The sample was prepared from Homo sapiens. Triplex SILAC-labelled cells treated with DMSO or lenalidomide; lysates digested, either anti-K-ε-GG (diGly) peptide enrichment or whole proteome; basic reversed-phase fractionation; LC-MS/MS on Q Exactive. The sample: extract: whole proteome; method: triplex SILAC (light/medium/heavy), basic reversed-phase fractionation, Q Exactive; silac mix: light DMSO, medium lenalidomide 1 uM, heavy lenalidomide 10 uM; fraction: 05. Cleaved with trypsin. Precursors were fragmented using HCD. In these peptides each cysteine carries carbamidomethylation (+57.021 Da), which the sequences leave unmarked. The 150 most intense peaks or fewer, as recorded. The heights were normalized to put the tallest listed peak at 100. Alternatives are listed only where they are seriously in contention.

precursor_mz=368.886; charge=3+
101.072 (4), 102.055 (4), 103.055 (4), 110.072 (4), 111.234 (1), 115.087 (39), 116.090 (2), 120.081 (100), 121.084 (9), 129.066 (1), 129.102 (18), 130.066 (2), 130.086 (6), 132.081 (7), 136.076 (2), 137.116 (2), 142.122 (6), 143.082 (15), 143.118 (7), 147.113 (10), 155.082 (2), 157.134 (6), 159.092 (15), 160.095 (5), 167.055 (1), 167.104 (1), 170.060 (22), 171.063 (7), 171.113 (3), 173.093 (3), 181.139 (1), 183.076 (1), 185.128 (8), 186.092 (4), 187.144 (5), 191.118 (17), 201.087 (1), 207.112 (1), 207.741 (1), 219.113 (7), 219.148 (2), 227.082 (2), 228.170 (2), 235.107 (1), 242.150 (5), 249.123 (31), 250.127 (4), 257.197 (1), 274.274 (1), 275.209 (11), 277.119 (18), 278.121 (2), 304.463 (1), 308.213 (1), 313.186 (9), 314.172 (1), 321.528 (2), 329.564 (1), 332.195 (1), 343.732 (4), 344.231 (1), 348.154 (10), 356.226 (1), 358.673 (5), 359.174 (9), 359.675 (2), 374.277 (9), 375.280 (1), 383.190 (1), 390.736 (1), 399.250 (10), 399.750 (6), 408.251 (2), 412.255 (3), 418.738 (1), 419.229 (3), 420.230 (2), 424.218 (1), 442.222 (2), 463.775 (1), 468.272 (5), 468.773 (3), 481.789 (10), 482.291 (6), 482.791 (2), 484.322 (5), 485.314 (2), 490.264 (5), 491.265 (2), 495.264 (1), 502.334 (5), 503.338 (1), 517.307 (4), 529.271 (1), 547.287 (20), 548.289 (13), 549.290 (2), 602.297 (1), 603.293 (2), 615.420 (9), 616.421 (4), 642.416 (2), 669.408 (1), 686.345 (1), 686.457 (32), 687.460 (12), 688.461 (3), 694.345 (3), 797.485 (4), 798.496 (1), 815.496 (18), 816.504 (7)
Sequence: AAFEALQVKK
Reliability: 99%
Modified residues: none; Molecular formula: C51H85N13O14; Calculated monoisotopic mass: 1103.6339 Da; Intensity explained: 72%; Protein: E3 ubiquitin-protein ligase LRSAM1 (LRSAM1, Q6UWE0); Protein positions: 455-464; Organism: Homo sapiens; Precursor neutral mass: 1103.636 Da; Residues whose order the peaks leave open: none
Ions assigned: 101.072 imm(Q), 102.055 imm(E), 115.087 a2, 116.090 a2 isotope, 120.081 imm(F), 121.084 imm(F) isotope, 129.102 y1-18, 130.086 y1-17, 143.082 b2, 147.113 y1, 157.134 AL-28 internal, 173.093 EA-28 internal, 183.076 EA-18 internal, 185.128 AL internal, 191.118 AF-28 internal, 201.087 EA internal, 219.113 AF internal, 228.170 VK internal, 242.150 LQ internal, 249.123 FE-28 internal, 250.127 FE-28 internal isotope, 257.197 y2-18, 275.209 y2, 277.119 FE internal, 278.121 FE internal isotope, 308.213 y5^2+, 313.186 ALQ internal, 314.172 EAL internal, 321.528 y8^3+, 343.732 y6^2+, 344.231 y6^2+ isotope, 348.154 AFE internal, 374.277 y3, 375.280 y3 isotope, 399.250 y7-18^2+, 399.750 y7-18^2+ isotope, 408.251 y7^2+, 412.255 ALQV internal, 481.789 y8^2+, 482.291 y8^2+ isotope, 482.791 y8^2+ 2nd isotope, 484.322 y4-18, 485.314 y4-17, 502.334 y4, 503.338 y4 isotope, 517.307 y9^2+, 615.420 y5, 616.421 y5 isotope, 686.457 y6, 687.460 y6 isotope, 688.461 y6 2nd isotope, 797.485 y7-18, 815.496 y7, 816.504 y7 isotope